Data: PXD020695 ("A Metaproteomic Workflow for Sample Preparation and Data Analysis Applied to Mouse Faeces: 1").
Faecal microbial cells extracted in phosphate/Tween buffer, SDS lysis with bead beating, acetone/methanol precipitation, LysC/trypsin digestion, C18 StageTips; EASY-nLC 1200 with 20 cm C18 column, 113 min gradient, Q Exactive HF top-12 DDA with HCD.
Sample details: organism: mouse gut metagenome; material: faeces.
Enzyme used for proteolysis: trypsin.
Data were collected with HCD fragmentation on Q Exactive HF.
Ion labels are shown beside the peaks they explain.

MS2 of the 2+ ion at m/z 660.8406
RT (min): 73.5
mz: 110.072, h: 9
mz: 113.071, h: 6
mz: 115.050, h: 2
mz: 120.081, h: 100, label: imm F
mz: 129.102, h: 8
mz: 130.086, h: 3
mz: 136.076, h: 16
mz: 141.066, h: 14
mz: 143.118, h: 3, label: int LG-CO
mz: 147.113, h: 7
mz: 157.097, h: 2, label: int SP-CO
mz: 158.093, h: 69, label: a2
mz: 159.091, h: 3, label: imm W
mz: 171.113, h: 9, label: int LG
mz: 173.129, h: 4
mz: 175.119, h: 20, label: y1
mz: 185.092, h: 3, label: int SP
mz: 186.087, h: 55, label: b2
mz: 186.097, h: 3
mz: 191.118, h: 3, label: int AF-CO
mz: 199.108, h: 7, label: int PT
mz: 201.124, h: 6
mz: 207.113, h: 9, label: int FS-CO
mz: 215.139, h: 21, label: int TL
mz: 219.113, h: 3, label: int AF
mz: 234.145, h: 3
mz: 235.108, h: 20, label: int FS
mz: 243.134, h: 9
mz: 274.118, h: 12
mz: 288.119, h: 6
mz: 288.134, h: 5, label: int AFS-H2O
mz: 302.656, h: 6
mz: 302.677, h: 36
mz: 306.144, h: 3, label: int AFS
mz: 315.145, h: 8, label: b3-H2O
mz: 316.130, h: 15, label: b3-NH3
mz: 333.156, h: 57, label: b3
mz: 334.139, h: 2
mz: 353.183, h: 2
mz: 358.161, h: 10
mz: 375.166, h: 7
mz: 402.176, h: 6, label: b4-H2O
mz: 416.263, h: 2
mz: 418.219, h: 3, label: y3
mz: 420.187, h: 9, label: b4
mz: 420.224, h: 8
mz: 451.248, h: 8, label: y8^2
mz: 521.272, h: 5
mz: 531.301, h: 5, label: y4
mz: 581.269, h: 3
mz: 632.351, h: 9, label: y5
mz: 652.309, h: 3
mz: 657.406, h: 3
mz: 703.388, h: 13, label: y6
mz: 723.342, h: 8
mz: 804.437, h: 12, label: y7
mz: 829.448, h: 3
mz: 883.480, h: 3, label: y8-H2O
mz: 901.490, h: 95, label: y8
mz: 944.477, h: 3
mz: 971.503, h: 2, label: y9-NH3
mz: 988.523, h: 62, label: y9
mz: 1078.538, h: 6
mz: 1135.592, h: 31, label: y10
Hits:
#1 NAFSPTATLGWR (0.99)
Modified residues: none
Formula: C60H89N17O17
Intensity explained: 76%
Bond coverage: 9 of 11
Neutral mass: 1319.667 Da
Residues whose order the peaks leave open: N1-A2, G10-W11